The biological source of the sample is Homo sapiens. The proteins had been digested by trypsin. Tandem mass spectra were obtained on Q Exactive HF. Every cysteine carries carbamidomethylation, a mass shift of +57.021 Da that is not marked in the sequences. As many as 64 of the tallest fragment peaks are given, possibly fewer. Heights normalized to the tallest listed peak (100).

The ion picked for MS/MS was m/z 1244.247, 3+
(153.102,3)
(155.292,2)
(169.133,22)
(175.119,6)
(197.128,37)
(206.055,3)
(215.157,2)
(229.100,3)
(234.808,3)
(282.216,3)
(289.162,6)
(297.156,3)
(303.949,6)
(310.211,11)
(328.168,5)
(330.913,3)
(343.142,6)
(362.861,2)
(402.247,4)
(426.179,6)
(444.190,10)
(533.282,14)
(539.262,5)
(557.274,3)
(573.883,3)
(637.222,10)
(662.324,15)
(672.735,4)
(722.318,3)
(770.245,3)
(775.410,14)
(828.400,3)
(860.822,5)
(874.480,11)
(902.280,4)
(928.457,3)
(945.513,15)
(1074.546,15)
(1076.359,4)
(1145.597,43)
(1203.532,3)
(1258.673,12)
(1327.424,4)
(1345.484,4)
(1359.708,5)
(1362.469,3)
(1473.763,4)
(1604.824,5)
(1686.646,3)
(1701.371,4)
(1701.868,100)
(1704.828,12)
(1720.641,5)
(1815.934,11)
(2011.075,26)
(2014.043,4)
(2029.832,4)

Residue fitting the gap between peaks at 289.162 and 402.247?
The residue matching the gap of 113.085 is leucine or isoleucine (L/I), residue mass 113.084.

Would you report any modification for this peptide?
Negative.

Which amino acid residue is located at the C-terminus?
R, that is, arginine.

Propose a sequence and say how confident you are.
CPDGGDNADSSNTALNMPVIPMNTIAEAVIEMINR
How sure: 99%
Alternative assignments: none found

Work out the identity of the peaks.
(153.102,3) n/a
(155.292,2) n/a
(169.133,22) internal PV-CO
(175.119,6) y1
(197.128,37) internal PV
(206.055,3) n/a
(215.157,2) n/a
(229.100,3) internal MP
(234.808,3) n/a
(282.216,3) n/a
(289.162,6) y2
(297.156,3) n/a
(303.949,6) n/a
(310.211,11) internal PVI
(328.168,5) internal MPV
(330.913,3) n/a
(343.142,6) internal NMP
(362.861,2) n/a
(402.247,4) y3
(426.179,6) n/a
(444.190,10) internal PMNT
(533.282,14) y4
(539.262,5) n/a
(557.274,3) internal PMNTI
(573.883,3) n/a
(637.222,10) n/a
(662.324,15) y5
(672.735,4) n/a
(722.318,3) n/a
(770.245,3) b8-NH3
(775.410,14) y6
(828.400,3) n/a
(860.822,5) n/a
(874.480,11) y7
(902.280,4) b9
(928.457,3) n/a
(945.513,15) y8
(1074.546,15) y9
(1076.359,4) b11
(1145.597,43) y10
(1203.532,3) n/a
(1258.673,12) y11
(1327.424,4) n/a
(1345.484,4) b14-NH3
(1359.708,5) y12
(1362.469,3) b14
(1473.763,4) y13
(1604.824,5) y14
(1686.646,3) n/a
(1701.371,4) n/a
(1701.868,100) y15
(1704.828,12) n/a
(1720.641,5) b17
(1815.934,11) n/a
(2011.075,26) y18
(2014.043,4) n/a
(2029.832,4) b20

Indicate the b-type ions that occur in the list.
b9, b11, b14, b17 and b20.

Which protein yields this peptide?
UDP-N-acetylglucosamine--peptide N-acetylglucosaminyltransferase 110 kDa subunit (OGT, O15294), residues 758 to 792.

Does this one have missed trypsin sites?
No missed sites.